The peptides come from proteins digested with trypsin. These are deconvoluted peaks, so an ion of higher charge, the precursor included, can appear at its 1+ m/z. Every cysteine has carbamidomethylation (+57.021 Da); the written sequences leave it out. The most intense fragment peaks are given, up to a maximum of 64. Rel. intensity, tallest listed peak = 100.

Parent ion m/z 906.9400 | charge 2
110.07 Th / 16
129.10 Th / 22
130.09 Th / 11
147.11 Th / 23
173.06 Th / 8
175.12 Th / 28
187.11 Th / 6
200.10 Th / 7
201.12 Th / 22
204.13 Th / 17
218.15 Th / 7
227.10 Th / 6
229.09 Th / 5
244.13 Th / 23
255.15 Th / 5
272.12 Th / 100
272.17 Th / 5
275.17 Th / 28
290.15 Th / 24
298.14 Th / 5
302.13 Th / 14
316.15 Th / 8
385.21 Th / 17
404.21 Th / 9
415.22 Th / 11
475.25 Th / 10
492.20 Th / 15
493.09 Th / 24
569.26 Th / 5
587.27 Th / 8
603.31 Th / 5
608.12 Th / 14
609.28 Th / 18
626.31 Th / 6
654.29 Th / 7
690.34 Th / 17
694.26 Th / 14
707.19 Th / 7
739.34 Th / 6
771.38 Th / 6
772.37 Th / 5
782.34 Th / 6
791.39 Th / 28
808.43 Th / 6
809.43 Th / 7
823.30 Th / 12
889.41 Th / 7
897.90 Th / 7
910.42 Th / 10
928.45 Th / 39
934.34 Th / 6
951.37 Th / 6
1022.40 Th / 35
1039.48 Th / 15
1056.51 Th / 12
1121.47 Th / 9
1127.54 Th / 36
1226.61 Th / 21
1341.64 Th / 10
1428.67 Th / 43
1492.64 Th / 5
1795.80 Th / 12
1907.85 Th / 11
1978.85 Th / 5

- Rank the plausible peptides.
  1) DGVISDVAQHTSQAEGAK, 0.99

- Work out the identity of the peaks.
  y1 +K	147.11
y2 +A	218.15
y3 +G	275.17
y4 +E	404.21
y5 +A	475.25
y6 +Q	603.31
y7 +S	690.34
y8 +T	791.39
y9 +H	928.45
y10 +Q	1056.51
y11 +A	1127.54
y12 +V	1226.61
y13 +D	1341.64
y14 +S	1428.67
y15++ +I	771.38
b2 +DG	173.06
b3 +V	272.12
b4 +I	385.21
b6 +SD	587.27
y1-H2O	129.10
y1-NH3	130.09
y2-NH3	201.12
y10-NH3	1039.48
b6-H2O	569.26
a3	244.13
internal AQ	200.10
internal SDV	302.13
internal ISD	316.15
internal VISD	415.22
H immonium	110.07

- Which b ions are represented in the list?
  b2, b3, b4 and b6.

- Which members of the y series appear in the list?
  y1, y2, y3, y4, y5, y6, y7, y8, y9, y10, y11, y12, y13, y14 and y15.

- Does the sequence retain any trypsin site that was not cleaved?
  No.